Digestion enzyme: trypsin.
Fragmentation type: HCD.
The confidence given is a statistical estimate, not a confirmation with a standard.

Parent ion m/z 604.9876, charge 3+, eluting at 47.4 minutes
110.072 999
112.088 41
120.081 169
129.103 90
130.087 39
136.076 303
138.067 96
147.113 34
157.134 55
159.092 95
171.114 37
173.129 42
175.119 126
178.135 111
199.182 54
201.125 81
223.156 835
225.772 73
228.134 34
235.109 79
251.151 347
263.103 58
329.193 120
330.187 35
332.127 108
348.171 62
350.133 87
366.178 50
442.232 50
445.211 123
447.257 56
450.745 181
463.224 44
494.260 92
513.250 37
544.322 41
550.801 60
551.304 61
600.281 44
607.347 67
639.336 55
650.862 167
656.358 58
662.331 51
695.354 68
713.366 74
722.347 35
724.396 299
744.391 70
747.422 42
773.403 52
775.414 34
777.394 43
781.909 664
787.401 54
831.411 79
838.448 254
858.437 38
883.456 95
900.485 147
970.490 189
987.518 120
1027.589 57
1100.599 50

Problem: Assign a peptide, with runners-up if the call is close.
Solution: HIDFSLISPFGGGRPGR, probability 99%

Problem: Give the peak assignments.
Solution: [(110.072, "immonium H"), (223.156, "a2"), (781.909, "y15++"), (251.151, "b2"), (724.396, "y14++"), (838.448, "y16++"), (970.490, "y10-NH3"), (450.745, "y9++"), (120.081, "immonium F"), (650.862, "y13++"), (900.485, "y9"), (175.119, "y1"), (329.193, "y3"), (987.518, "y10"), (332.127, "internal DFS-H2O"), (883.456, "y9-NH3"), (494.260, "y10++"), (350.133, "internal DFS"), (201.125, "internal SL"), (235.109, "internal FS"), (713.366, "b6"), (695.354, "b6-H2O"), (607.347, "y12++"), (348.171, "b3-H2O"), (551.304, "y11++ M+1"), (550.801, "y11++"), (263.103, "internal DF"), (656.358, "y7"), (639.336, "y7-NH3"), (773.403, "y15-NH3++"), (366.178, "b3"), (442.232, "y9-NH3++"), (1100.599, "y11"), (600.281, "b5"), (173.129, "internal SL-CO"), (112.088, "immonium R-NH3"), (513.250, "b4")]

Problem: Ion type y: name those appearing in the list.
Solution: y1, y3, y7, y9, y10, y11, y12, y13, y14, y15 and y16.

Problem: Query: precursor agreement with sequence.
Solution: The calculated value is m/z 604.9883, and the resulting error is -1.2 ppm.